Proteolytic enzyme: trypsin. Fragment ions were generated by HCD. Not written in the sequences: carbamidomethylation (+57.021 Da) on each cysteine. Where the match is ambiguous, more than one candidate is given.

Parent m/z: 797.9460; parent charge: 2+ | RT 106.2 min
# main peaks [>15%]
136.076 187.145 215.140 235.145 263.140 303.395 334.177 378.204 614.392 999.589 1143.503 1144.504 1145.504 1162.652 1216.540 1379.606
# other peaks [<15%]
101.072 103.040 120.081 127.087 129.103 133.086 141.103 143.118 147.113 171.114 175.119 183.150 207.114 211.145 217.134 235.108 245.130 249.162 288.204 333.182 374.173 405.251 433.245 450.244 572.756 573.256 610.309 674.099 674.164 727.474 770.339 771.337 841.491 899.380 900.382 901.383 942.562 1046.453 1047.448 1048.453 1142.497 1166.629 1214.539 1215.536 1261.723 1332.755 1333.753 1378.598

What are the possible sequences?
YVAVYGSQLPIGTVK
Match confidence: 0.99
Lower-ranked matches: n/a

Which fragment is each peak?
101.072 (imm(Q)), 129.103 (y1-H2O), 136.076 (imm(Y)), 147.113 (y1), 235.145 (a2), 245.130 (b2-H2O), 263.140 (b2), 334.177 (b3), 405.251 (a4), 433.245 (b4), 614.392 (y6), 727.474 (y7), 942.562 (y9), 999.589 (y10), 1162.652 (y11), 1261.723 (y12), 1332.755 (y13), 1333.753 (y13 iso1)

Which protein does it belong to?
IP20606p (CG33228-RA, B3DNG1), residues 151 to 165; it is shared, with other genes numbering 1.